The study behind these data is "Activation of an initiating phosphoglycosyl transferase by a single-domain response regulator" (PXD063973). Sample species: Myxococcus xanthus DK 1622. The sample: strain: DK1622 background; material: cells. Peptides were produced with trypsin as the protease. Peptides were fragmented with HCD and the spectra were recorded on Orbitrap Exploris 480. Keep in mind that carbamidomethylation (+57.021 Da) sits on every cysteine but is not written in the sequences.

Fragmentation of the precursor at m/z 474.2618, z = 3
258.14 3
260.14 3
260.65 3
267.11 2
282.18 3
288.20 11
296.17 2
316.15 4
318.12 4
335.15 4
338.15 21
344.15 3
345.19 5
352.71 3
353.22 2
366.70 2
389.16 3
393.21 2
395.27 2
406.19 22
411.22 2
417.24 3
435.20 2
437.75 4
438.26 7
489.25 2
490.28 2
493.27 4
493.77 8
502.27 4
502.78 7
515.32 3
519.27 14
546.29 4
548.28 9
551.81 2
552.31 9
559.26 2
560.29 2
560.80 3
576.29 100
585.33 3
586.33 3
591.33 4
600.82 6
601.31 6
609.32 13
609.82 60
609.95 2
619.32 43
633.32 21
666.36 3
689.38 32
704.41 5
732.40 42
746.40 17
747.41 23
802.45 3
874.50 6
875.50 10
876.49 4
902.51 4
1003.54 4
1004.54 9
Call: AHEPIAIIGLACR
Probability: 99%
Elemental formula: C62H105N19O17S | Error: -1.5 ppm | Share of listed intensity explained: 55% | Backbone bonds with an ion: 9 of 12
Marked peaks: 576.29 [y5], 619.32 [b6], 732.40 [b7], 689.38 [y6], 406.19 [y3], 338.15 [b3], 519.27 [y4], 548.28 [b5], 601.31 [b6-H2O], 704.41 [a7], 345.19 [y6++], 591.33 [a6], 318.12 [y2-NH3], 902.51 [b9], 335.15 [y2], 260.14 [y4++], 389.16 [y3-NH3], 802.45 [y7], 666.36 [y12-H2O++], 282.18 [PIA internal], 366.70 [b7++], 559.26 [y5-NH3], 411.22 [EPIA internal], 267.11 [HE internal], 435.20 [b4], 395.27 [PIAI internal]
Probably co-isolated: SLDVEKLSEELR/3 at m/z 473.26, with 288.20 [y2], 316.15 [b3], 417.24 [y3], 546.29 [y4], 633.32 [y5], 746.40 [y6], 874.50 [y7], 1003.54 [y8]